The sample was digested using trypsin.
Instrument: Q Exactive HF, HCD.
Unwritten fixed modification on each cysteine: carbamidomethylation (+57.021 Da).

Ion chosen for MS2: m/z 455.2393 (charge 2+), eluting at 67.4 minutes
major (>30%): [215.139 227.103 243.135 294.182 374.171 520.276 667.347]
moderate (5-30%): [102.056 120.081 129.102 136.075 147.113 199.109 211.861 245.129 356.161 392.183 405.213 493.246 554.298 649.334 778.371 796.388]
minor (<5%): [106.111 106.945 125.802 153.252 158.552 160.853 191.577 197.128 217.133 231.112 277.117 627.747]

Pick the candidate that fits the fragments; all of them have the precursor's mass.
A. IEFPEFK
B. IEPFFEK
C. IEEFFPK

A, peptide IEFPEFK.

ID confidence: 99%
What each peak is: 520.276 [y4+], 215.139 [a2+], 294.182 [y2+], 667.347 [y5+], 243.135 [b2+], 227.103 [PE internal], 374.171 [EFP internal], 129.102 [y1-H2O+], 120.081 [F immonium], 796.388 [y6+], 147.113 [y1+], 649.334 [y5-H2O+], 405.213 [y3-H2O+], 778.371 [y6-H2O+], 102.056 [E immonium], 356.161 [EFP-H2O internal], 245.129 [FP internal], 199.109 [PE-CO internal], 277.117 [EF internal], 217.133 [FP-CO internal]